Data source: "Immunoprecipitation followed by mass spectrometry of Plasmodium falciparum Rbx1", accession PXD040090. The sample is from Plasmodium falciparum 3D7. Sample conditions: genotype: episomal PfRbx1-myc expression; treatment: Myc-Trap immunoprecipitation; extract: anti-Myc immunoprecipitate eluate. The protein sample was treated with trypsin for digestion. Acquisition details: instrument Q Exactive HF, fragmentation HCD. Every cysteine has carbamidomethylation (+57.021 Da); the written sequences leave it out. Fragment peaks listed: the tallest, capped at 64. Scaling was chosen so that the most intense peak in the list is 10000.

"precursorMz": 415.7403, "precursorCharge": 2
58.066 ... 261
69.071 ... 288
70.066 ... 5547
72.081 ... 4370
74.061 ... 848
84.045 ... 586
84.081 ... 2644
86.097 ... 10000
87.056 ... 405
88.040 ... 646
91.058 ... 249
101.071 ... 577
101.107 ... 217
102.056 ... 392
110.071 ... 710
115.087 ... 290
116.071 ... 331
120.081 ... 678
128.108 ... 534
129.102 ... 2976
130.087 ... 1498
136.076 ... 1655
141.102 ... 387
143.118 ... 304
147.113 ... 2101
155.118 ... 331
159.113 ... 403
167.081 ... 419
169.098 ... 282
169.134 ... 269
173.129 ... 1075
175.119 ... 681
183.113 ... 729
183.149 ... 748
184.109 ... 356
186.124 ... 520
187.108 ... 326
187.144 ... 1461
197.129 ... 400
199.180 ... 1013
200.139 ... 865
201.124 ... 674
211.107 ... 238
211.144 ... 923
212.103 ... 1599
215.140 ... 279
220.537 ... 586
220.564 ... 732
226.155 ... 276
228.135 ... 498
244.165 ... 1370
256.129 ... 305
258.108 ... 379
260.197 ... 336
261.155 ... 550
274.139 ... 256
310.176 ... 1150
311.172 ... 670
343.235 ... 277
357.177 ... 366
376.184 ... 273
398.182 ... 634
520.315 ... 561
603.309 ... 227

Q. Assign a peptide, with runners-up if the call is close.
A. PNVPIYK
P(correct): 90%

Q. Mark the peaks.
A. 70.066 immonium P | 72.081 immonium V | 84.081 immonium K-NH3 | 86.097 immonium L/I | 87.056 immonium N | 101.107 immonium K | 129.102 y(1)-H2O | 130.087 y(1)-NH3 | 136.076 immonium Y | 147.113 y(1) | 169.134 int(VP-CO) | 183.149 int(PI-CO) | 184.109 a(2) | 197.129 int(VP) | 211.144 int(PI) | 212.103 b(2) | 310.176 y(2) | 311.172 b(3) | 520.315 y(4)

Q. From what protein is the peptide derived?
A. Multidrug resistance protein 1 (PF3D7_0523000, Q7K6A5), residues 1139 to 1145.

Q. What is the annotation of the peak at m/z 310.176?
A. The peak at m/z 310.176 comes from y(2), that is, the last 2 residues (YK), charge 1+.

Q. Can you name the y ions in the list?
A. y1, y2 and y4.

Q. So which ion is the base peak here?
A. m/z 86.097 is assigned as immonium L/I, that is, the immonium ion of leucine or isoleucine.